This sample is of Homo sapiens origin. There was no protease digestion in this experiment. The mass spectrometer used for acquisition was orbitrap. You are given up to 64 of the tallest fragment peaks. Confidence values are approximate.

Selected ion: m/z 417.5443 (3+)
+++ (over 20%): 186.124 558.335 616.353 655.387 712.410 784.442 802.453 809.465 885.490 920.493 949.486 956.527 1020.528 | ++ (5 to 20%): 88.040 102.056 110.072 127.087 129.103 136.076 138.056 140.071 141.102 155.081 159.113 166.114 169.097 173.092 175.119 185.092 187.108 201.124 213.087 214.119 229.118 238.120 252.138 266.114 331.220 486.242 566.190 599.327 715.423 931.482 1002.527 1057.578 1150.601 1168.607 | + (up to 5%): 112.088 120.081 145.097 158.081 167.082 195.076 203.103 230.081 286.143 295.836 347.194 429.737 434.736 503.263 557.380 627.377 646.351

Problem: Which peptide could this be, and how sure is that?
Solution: ETAM[Oxidation]SVIGDRR - secure, 99%

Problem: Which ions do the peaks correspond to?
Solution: imm(D) = 88.040 | a1 = 102.056 | imm(R-NH3) = 112.088 | y2^2+ = 166.114 | y1 = 175.119 | a2 = 203.103 | b2-H2O = 213.087 | y4^2+ = 252.138 | y2 = 331.220 | y4-NH3 = 486.242 | y4 = 503.263 | y5-NH3 = 599.327 | y5 = 616.353 | y6 = 715.423 | y7-H2O = 784.442 | y7 = 802.453 | y8-CH4SO = 885.490 | y8-H2O = 931.482 | y8 = 949.486 | y9-CH4SO = 956.527 | y9 = 1020.528 | y10-CH4SO = 1057.578
Looks chimeric with: NVVEPGPPSAKR (3+, m/z 417.57): b2 = 214.119 | y5 = 558.335 | y6 = 655.387 | y7 = 712.410 | y8 = 809.465